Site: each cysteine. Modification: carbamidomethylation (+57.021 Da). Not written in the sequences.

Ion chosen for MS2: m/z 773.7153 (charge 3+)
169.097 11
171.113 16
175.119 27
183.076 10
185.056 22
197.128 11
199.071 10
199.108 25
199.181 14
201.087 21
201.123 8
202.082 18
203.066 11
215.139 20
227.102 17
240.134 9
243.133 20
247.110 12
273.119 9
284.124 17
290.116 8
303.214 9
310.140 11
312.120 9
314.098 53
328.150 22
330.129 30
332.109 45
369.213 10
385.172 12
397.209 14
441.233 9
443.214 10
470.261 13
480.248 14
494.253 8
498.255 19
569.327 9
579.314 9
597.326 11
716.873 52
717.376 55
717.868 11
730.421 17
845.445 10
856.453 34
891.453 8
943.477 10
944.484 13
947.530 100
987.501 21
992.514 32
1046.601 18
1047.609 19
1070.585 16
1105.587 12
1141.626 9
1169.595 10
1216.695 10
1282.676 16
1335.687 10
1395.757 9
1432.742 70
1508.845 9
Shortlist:
  DSEIEAEIPTEIFDINAEKR (prob. 99%)
Molecular formula: C100H159N25O38
Bond coverage: 9 of 19
Source protein: LPS-assembly protein LptD (lptD, Q5LQN3)
Order taken from the database: D1-S2, I4-I8, T10-I12, I15-E18
Annotated peaks: 175.119 is y1 +R, 303.214 is y2 +K, 730.421 is y6, 845.445 is y7 +D, 992.514 is y8 +F, 1335.687 is y11 +TEI, 1432.742 is y12 +P, 716.873 is y12²⁺, 203.066 is b2 +DS, 332.109 is b3 +E, 185.056 is b2-H2O, 314.098 is b3-H2O, 310.140 is internal-PTE-H2O, 312.120 is internal-EAE-H2O, 328.150 is internal-PTE, 330.129 is internal-EAE, 441.233 is internal-EIPT, 443.214 is internal-EIEA, 717.376 is y12²⁺ M+1
Looks chimeric with: SNASGPEAVLLIETHSEALINR, 3+, precursor 774.41. Ions: 202.082 is b2, 273.119 is b3, 1169.595 is y10, 1282.676 is y11, 1395.757 is y12, 1508.845 is y13

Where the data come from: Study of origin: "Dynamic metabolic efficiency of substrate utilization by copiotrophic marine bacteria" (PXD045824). The study covers Alteromonas macleodii and Ruegeria pomeroyi DSS-3. The sample: strain: DSS-3; material: cells; medium: acetate. Proteins were proteolysed with trypsin. What were the spectra measured on? Orbitrap Fusion.